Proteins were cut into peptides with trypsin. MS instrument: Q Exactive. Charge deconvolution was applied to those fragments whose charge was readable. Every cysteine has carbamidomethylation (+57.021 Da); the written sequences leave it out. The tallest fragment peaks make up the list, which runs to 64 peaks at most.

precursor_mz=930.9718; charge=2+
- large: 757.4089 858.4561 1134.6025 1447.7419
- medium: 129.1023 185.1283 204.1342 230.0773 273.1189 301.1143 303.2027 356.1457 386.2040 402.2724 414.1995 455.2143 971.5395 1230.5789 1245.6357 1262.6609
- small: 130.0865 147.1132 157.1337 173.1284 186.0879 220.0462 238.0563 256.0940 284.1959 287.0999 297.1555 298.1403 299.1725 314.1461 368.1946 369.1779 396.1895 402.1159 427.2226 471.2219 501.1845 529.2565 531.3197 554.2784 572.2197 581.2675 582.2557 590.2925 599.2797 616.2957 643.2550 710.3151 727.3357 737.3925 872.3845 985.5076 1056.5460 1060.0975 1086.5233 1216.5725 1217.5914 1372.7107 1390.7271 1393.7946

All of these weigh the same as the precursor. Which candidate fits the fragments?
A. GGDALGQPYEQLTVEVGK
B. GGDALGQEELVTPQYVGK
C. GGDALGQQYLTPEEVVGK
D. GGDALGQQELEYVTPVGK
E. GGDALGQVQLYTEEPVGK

Pick C, GGDALGQQYLTPEEVVGK.

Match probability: 0.99
Peaks accounted for: y1 = 147.1132; y2 = 204.1342; y3 = 303.2027; y4 = 402.2724; y5 = 531.3197; y7 = 757.4089; y8 = 858.4561; y9 = 971.5395; y10 = 1134.6025; y11 = 1262.6609; y12 = 1390.7271; y13 = 1447.7419; b3 = 230.0773; b4 = 301.1143; b5 = 414.1995; b6 = 471.2219; b7 = 599.2797; b8 = 727.3357; y1-H2O = 129.1023; y1-NH3 = 130.0865; y11-NH3 = 1245.6357; y12-H2O = 1372.7107; b5-H2O = 396.1895; b7-H2O = 581.2675; b7-NH3 = 582.2557; b8-NH3 = 710.3151; b9-H2O = 872.3845; b11-H2O = 1086.5233; a4 = 273.1189; a5 = 386.2040; internal-AL-CO = 157.1337; internal-AL = 185.1283; internal-GQ = 186.0879; internal-LGQ = 299.1725; internal-GQQ = 314.1461; internal-PEE = 356.1457; internal-PEEV = 455.2143; internal-PEEVV = 554.2784